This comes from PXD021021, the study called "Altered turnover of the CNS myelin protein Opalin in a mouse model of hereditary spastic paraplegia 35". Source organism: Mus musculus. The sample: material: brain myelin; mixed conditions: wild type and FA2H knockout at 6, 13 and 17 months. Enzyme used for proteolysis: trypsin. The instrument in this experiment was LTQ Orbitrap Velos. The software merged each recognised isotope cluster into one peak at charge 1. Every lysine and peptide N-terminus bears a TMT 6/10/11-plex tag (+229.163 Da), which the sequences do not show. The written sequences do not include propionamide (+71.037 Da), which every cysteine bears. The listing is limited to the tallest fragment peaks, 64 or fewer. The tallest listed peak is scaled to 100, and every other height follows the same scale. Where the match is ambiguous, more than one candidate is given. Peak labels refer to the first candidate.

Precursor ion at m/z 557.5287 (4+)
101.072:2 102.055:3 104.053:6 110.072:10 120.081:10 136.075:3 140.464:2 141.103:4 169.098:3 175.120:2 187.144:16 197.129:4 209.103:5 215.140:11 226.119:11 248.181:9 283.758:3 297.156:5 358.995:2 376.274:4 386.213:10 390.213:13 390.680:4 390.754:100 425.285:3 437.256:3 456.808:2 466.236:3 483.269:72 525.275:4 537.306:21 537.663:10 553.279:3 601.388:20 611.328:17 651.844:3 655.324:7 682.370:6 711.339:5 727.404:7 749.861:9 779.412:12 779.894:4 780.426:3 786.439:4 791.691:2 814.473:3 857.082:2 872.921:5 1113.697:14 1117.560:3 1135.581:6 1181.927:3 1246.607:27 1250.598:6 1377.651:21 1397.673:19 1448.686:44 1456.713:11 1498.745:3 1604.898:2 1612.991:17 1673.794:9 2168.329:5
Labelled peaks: 175.120 -> y1+ +R, 386.213 -> y4+ +GPG, 483.269 -> y5+ +P, 611.328 -> y7+ +GA, 682.370 -> y8+ +A, 779.412 -> y9+ +P, 390.213 -> y9++, 1117.560 -> b8+, 1246.607 -> b9+ +E, 1377.651 -> b10+ +M, 1448.686 -> b11+ +A, 1673.794 -> b14+ +PAG, 872.921 -> b15++ +A, 466.236 -> y5-NH3+, 553.279 -> precursor-NH3++++, 141.103 -> internal AP-CO, 169.098 -> internal AP, 226.119 -> internal PAG, 297.156 -> internal APAG, 102.055 -> immonium E, 104.053 -> immonium M, 110.072 -> immonium H, 136.075 -> immonium Y
Call: HAAYSVGW(+15.99)EMAPAGAPGPGR (0.50) / HAAYSVGWEM(+15.99)APAGAPGPGR (0.35) / H(+15.99)AAYSVGWEMAPAGAPGPGR (0.15)
Localization is not certain.
Protein match: Immunoglobulin superfamily member 8 (Igsf8, Q8R366)
Organism: Mus musculus